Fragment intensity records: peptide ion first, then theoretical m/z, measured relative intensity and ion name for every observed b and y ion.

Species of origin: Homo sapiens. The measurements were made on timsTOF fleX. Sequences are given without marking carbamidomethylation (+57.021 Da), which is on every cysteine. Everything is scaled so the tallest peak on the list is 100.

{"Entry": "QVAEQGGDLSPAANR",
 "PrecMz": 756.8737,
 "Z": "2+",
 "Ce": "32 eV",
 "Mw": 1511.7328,
 "productMz": [528.289,299.171,556.273,613.294,428.214,957.475,431.236,728.405,615.321,898.427,985.458,785.342,1285.613,900.453,1214.576,1085.533],
 "rel_int": [100,97,84,73,64,58,56,53,49,48,46,44,40,38,18,9],
 "label": ["y5","b3","b5","b6","b4","y10","y4","y7","y6","b9","b10","b8","y13","y9","y12","y11"]}

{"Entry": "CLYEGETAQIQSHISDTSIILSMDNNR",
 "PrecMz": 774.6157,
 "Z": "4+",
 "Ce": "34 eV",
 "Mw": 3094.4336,
 "productMz": [736.304,849.388,518.232,649.272,1022.510,368.656,325.140,425.198,403.205,1172.582,289.162,1162.589],
 "rel_int": [100,50,49,40,36,36,34,31,26,23,17,14],
 "label": ["y6","y7","y4","y5","y18²⁺","y6²⁺","y5²⁺","y7²⁺","y3","y21²⁺","y2","y10"]}

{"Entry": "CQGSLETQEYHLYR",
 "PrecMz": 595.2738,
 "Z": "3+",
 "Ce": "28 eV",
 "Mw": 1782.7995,
 "productMz": [748.362,555.272,504.749,719.852,676.336,751.389,289.096,675.277,812.392,588.325,880.431,904.383,1109.537,1238.580,1008.490],
 "rel_int": [100,80,62,52,42,39,37,30,29,28,27,27,19,6,5],
 "label": ["y12²⁺","y8²⁺","y7²⁺","y11²⁺","y10²⁺","y5","b2","b6","y13²⁺","y4","y6","b8","y8","y9","y7"]}

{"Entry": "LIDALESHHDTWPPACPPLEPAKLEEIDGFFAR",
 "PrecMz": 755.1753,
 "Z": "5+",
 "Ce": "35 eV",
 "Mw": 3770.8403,
 "productMz": [916.483,746.893,842.410,922.425,879.457,965.009,712.341,811.415,1080.543,867.957,1129.070,616.799,540.293,709.839,1177.596,566.275,806.891,825.425,597.314,1492.779,758.365,526.324,1083.510,1395.727,954.468,1418.670,742.398],
 "rel_int": [100,90,86,80,70,70,63,59,51,50,49,40,38,36,36,35,35,35,35,25,24,21,21,18,12,12,12],
 "label": ["y16²⁺","y13²⁺","b15²⁺","b16²⁺","b8","y17²⁺","y6","y14²⁺","y19²⁺","y15²⁺","y20²⁺","b11²⁺","y4","b12²⁺","y21²⁺","b10²⁺","b14²⁺","y7","y5","y13","b13²⁺","b5","y9","y12","y8","b12","b7"]}

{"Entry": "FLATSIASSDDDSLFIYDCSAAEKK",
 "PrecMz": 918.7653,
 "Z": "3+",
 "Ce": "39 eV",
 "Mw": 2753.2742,
 "productMz": [433.245,1247.568,261.160,1118.010,704.398,1331.630,1212.050,1161.526,1061.468,881.404,1025.949,938.917,520.277,633.361,633.357,1071.478,908.414,332.197,1531.746,982.433],
 "rel_int": [100,73,66,65,63,62,61,55,54,45,45,41,40,40,37,30,29,26,24,21],
 "label": ["b4","y23²⁺","b2","y20²⁺","b7","y11","y22²⁺","y21²⁺","y19²⁺","y15²⁺","y18²⁺","y16²⁺","b5","b6","y6","y9","y8","b3","y13","y17²⁺"]}

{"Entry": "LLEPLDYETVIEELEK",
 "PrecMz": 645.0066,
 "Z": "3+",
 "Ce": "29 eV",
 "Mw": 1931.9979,
 "productMz": [518.282,760.409,647.325,227.175,480.766,1074.535,789.401,960.525,380.708,859.477,844.445,1480.742,853.922,1089.567,276.155,566.355,681.382,1252.631,973.488],
 "rel_int": [100,89,65,59,54,46,45,44,42,39,30,30,29,25,21,21,14,8,5],
 "label": ["y4","y6","y5","b2","y8²⁺","b9","y13²⁺","y8","y6²⁺","y7","b7","y12","y14²⁺","y9","y2","b5","b6","y10","b8"]}

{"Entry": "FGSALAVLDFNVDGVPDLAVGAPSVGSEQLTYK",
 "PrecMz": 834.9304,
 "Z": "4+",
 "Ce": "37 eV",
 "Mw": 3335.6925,
 "productMz": [925.463,547.287,646.356,556.285,781.409,1232.124,411.224,1111.563,668.841,1052.034,640.330,604.812,916.475,868.441,1021.535,1208.616,1406.695,759.440,1395.714,1279.653,652.366,1135.578,1349.674,1506.780,476.250,1336.674,1487.774,1505.763,1234.647,994.520,874.467],
 "rel_int": [100,95,89,88,84,82,82,80,79,78,74,73,68,65,64,62,62,59,58,54,53,51,46,45,43,36,34,34,27,18,9],
 "label": ["y8","b6","b7","y10²⁺","y6","y24²⁺","y3","y10","y13²⁺","y21²⁺","y12²⁺","y11²⁺","y18²⁺","y7","b10","y11","b14","b8","y27²⁺","y12","y5","b11","b13","y15","b5","y13","y29²⁺","b15","b12","y20²⁺","b9"]}

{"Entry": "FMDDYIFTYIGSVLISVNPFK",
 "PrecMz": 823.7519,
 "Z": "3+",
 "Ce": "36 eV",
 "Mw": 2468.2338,
 "productMz": [508.811,1160.667,804.461,505.277,1196.497,672.233,932.386,1436.815,391.234,1103.646,1033.434,691.377,917.545,1273.751,1309.581,604.345,785.317,509.170,1016.614],
 "rel_int": [100,82,79,77,77,70,51,50,49,47,46,41,40,30,30,26,21,11,9],
 "label": ["y9²⁺","y11","y7","y4","b9","b5","b7","y13","y3","y10","b8","y6","y8","y12","b10","y5","b6","b4","y9"]}

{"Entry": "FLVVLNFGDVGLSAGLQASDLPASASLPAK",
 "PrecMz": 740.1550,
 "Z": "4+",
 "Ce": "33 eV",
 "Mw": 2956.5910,
 "productMz": [360.228,421.243,535.298,841.478,459.297,678.362,1161.630,572.381,842.449,1227.658,515.319,578.814,673.388,744.425,1156.621,586.356,1104.609,1005.540],
 "rel_int": [100,92,87,80,78,72,67,49,49,48,46,46,46,46,36,33,24,22],
 "label": ["b3","y9²⁺","y11²⁺","y9","b4","y14²⁺","b11","b5","y18²⁺","y13","y5","y12²⁺","y7","y8","y12","y6","b10","b9"]}

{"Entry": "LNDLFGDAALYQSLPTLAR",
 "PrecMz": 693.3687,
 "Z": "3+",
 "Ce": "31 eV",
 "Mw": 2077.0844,
 "productMz": [557.341,757.457,925.986,660.335,775.362,846.399,917.436,1030.520,1193.584],
 "rel_int": [100,94,90,88,85,68,58,52,48],
 "label": ["y5","y7","y17²⁺","b6","b7","b8","b9","b10","b11"]}

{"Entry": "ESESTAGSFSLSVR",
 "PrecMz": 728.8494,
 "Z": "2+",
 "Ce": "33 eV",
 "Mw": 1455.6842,
 "productMz": [852.457,923.495,346.124,561.336,795.436,1024.542,1111.574,217.082,708.404,534.204,605.241,749.295,1240.617,474.303,662.263,361.219,433.157,1282.580,896.363],
 "rel_int": [100,94,76,72,68,65,61,60,43,41,40,37,36,33,31,29,21,18,16],
 "label": ["y8","y9","b3","y5","y7","y10","y11","b2","y6","b5","b6","b8","y12","y4","b7","y3","b4","b13","b9"]}

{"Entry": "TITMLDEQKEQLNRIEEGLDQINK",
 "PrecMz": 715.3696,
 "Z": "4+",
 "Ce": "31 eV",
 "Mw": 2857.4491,
 "productMz": [715.863,657.854,447.227,316.187,595.292,714.876,916.473,835.447,1206.622,502.298,730.409,659.321,560.311,617.325],
 "rel_int": [100,83,83,75,69,65,63,61,56,44,38,34,23,23],
 "label": ["b12²⁺","y11²⁺","b4","b3","b10²⁺","y12²⁺","y8","y14²⁺","y20²⁺","y4","y6","b11²⁺","b5","y5"]}